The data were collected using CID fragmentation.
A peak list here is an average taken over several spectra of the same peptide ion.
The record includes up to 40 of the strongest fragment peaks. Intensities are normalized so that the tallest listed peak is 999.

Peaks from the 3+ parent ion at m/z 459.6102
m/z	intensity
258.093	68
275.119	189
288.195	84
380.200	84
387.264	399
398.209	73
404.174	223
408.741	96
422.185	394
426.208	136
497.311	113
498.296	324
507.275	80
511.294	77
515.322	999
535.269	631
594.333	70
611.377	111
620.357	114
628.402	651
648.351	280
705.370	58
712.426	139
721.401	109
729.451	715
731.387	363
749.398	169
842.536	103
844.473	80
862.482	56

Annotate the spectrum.
275.119 → b2
288.195 → y2
387.264 → y3
398.209 → internal HFL
404.174 → b3-H2O
422.185 → b3
497.311 → y4-H2O
498.296 → y4-NH3
507.275 → a4
511.294 → internal HFLL
515.322 → y4
535.269 → b4
611.377 → y5-NH3
620.357 → a5
628.402 → y5
648.351 → b5
712.426 → y6-NH3
721.401 → a6
729.451 → y6
731.387 → b6-H2O
749.398 → b6
842.536 → y7
844.473 → b7-H2O
862.482 → b7

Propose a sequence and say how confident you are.
* HHFLLTLQVLR	0.99

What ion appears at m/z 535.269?
Peak m/z 535.269 -> b4: the first 4 residues (HHFL), charge 1+.

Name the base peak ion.
The peak at m/z 515.322 is assigned to y4, which represents the last 4 residues (QVLR), charge 1+.

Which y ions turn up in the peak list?
y2, y3, y4, y5, y6 and y7.

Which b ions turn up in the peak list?
b2, b3, b4, b5, b6 and b7.